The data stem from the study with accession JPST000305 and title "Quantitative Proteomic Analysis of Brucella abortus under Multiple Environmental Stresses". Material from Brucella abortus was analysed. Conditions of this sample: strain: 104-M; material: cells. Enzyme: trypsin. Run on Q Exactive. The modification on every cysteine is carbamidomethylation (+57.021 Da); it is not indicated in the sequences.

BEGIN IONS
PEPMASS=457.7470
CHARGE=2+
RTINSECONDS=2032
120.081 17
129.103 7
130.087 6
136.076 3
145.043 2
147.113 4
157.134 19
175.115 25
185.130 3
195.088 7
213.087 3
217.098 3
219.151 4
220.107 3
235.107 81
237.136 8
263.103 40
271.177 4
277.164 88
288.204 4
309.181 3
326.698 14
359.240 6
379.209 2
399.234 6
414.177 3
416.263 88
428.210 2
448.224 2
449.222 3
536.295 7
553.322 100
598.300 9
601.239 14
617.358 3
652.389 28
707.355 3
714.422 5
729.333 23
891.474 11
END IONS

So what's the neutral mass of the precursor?
Mass (neutral) 913.479 Da, computed as (m/z − 1.00728) × 2.

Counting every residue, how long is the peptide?
8 amino acid residues.

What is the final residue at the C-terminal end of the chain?
Arginine, R.

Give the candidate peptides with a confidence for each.
DFVHGALR
Match confidence: 0.99

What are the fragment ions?
120.081 imm(F) | 157.134 int(AL-CO) | 185.130 int(AL) | 195.088 int(HG) | 235.107 a2 | 237.136 int(VH) | 263.103 b2 | 271.177 y2-NH3 | 277.164 y5++ | 288.204 y2 | 326.698 y6++ | 359.240 y3 | 379.209 int(HGAL) | 399.234 y4-NH3 | 416.263 y4 | 536.295 y5-NH3 | 553.322 y5 | 652.389 y6

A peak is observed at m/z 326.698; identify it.
m/z 326.698 represents y6++, namely the last 6 residues (VHGALR), charge 2+.

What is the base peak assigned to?
Identity of m/z 553.322: y5 - the last 5 residues (HGALR), charge 1+.

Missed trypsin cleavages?
There are none.

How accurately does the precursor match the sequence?
The calculated m/z equals 457.7458; accordingly, the error equals +2.7 ppm.